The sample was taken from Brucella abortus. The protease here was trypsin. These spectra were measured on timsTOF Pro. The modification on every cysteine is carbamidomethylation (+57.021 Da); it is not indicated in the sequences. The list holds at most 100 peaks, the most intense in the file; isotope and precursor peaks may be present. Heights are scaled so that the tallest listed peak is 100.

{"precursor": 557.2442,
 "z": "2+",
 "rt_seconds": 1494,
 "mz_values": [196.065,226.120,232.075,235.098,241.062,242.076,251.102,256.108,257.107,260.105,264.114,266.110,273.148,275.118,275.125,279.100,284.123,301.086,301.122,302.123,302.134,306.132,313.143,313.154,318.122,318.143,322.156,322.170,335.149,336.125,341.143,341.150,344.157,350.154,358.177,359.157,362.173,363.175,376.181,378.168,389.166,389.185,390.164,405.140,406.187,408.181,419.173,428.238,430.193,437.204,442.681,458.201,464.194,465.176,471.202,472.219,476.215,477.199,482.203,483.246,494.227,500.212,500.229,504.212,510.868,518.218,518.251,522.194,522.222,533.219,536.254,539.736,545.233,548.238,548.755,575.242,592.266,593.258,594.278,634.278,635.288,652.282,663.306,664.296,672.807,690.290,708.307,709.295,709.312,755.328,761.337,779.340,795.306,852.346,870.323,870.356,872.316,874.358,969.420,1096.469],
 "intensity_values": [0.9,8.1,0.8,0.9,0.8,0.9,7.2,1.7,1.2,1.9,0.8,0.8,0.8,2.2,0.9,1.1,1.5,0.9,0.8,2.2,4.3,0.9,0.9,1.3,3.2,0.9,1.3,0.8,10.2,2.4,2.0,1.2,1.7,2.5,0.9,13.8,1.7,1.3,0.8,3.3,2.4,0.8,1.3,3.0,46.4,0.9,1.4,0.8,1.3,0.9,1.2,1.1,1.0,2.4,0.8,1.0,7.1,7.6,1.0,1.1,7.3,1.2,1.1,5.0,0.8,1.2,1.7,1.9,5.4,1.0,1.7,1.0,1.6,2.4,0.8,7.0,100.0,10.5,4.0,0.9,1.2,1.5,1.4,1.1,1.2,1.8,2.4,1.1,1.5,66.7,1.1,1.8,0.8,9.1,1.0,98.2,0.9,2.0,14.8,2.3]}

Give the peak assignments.
592.266 is y4, 870.356 is y6, 755.328 is y5, 406.187 is y3, 969.420 is y7, 359.157 is b4, 335.149 is y2, 852.346 is y6-H2O, 226.120 is b3-H2O, 494.227 is a5, 476.215 is y7-H2O 2+, 575.242 is y4-NH3, 522.222 is b5, 504.212 is b5-H2O, 302.134 is internal SVD, 378.168 is y5 2+, 318.122 is y2-NH3, 389.166 is y3-NH3, 465.176 is internal DYW, 548.238 is prec-H2O 2+, 708.307 is b6, 341.143 is b4-H2O, 779.340 is b7, 690.290 is b6-H2O, 284.123 is internal SVD-H2O, 709.312 is b6 13C, 232.075 is internal AC

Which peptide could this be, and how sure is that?
#1 GSVDYWACR (confident)

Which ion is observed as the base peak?
The annotation at m/z 592.266 is y4, which stands for the last 4 residues (WACR), charge 1+.

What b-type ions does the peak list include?
b4, b5, b6 and b7.

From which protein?
Large ribosomal subunit protein uL16 (rplP, P0C0Z3), residues 88 to 96.

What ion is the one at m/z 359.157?
The ion at m/z 359.157 is b4, corresponding to the first 4 residues (GSVD), charge 1+.